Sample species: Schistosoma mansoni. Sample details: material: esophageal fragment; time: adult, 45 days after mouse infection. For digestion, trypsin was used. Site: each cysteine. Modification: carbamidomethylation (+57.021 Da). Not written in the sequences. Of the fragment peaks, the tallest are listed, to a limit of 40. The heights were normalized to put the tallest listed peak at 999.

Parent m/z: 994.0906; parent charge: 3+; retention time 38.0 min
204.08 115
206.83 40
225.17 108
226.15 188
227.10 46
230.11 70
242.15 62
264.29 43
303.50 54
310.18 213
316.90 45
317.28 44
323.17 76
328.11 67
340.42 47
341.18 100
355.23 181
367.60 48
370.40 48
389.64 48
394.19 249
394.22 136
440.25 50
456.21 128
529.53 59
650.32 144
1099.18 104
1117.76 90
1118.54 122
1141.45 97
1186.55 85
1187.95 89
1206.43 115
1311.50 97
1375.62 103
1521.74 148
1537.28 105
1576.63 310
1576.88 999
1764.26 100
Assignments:
310.18  y(2) +YK
650.32  y(5) +NPE
1118.54  y(9)
226.15  b(2) +KP
341.18  b(3) +D
456.21  b(4) +D
323.17  b(3)-H2O
Proposed peptide: KPDDWDDAM(ox)DGEWERPQKDNPEYK
Assignment confidence: probable
PTMs: oxidation on M9
Calculated mass: 2979.2617 Da
Precursor mass error: -3.9 ppm
Bonds covered: 6 of 23
Residues whose order the peaks leave open: K1-P2, W5-R15, P16-D19, N20-E22, Y23-K24